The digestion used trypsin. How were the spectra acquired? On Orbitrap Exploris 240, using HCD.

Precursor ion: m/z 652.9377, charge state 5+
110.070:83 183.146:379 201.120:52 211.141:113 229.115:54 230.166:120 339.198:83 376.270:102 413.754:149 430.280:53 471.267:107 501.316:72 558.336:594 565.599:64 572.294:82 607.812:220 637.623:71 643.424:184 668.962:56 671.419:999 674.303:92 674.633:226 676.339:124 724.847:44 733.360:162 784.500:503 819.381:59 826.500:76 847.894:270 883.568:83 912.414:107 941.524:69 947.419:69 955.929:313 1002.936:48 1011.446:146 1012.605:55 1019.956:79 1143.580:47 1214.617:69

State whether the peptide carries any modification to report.
Yes: a TMT 6/10/11-plex tag on the N-terminus and a TMT 6/10/11-plex tag on K26.

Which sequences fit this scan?
(+229.16)-TVAGIIVEPIQSEGGDNHASDDFFRK(+229.16), secure, 99%

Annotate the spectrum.
110.070 [imm(H)] | 183.146 [int. PI-28] | 201.120 [int. VE-28] | 211.141 [int. PI] | 229.115 [int. VE] | 230.166 [whole tag] | 339.198 [int. PIQ] | 376.270 [y1] | 413.754 [y4^2+] | 430.280 [b2] | 471.267 [y5^2+] | 501.316 [b3] | 558.336 [b4] | 565.599 [y13^3+] | 572.294 [y7^2+] | 607.812 [y8^2+] | 637.623 [y15^3+] | 643.424 [a5] | 671.419 [b5] | 676.339 [y9^2+] | 724.847 [y10-17^2+] | 733.360 [y10^2+] | 784.500 [b6] | 819.381 [y12^2+] | 826.500 [y4] | 847.894 [y13^2+] | 883.568 [b7] | 912.414 [y14^2+] | 941.524 [y5] | 947.419 [y15-17^2+] | 955.929 [y15^2+] | 1011.446 [y16-17^2+] | 1012.605 [b8] | 1019.956 [y16^2+] | 1143.580 [y7] | 1214.617 [y8]

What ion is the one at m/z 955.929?
m/z 955.929 is assigned as y15^2+, that is, the last 15 residues (SEGGDNHASDDFFRK), charge 2+.

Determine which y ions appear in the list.
y1, y4, y5, y7, y8, y9, y10, y12, y13, y14, y15 and y16.

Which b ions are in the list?
b2, b3, b4, b5, b6, b7 and b8.

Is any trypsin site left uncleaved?
The count is 1, after R25.